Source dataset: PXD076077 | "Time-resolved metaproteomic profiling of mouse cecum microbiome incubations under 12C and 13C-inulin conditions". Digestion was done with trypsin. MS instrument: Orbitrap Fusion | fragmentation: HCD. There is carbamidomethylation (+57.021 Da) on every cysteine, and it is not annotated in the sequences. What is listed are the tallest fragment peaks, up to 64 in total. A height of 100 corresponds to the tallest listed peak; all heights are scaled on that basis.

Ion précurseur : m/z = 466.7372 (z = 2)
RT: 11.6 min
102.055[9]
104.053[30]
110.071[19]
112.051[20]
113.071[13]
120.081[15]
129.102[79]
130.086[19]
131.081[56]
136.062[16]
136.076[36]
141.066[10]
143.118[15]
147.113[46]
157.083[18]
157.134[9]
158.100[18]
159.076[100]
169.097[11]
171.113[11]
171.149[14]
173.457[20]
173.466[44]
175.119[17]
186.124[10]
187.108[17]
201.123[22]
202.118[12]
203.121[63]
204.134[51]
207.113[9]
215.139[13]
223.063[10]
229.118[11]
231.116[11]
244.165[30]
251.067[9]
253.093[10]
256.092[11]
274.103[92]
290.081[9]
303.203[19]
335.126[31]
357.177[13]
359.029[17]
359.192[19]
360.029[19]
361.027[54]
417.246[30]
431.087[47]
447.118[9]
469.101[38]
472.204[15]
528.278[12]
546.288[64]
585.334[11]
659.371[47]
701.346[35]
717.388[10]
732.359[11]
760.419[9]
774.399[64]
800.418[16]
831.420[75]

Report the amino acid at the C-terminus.
K, lysine.

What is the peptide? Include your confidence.
TGDIENVGK
Estimated probability: 99%

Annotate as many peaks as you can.
102.055 (imm(E)), 129.102 (y1-H2O), 130.086 (y1-NH3), 131.081 (a2), 141.066 (b2-H2O), 147.113 (y1), 159.076 (b2), 186.124 (y2-H2O), 187.108 (y2-NH3), 201.123 (internal DI-CO), 204.134 (y2), 229.118 (internal DI), 256.092 (b3-H2O), 274.103 (b3), 303.203 (y3), 357.177 (internal IEN), 417.246 (y4), 472.204 (internal DIEN), 528.278 (y5-H2O), 546.288 (y5), 659.371 (y6), 774.399 (y7), 831.420 (y8)

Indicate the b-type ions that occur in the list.
b2 and b3.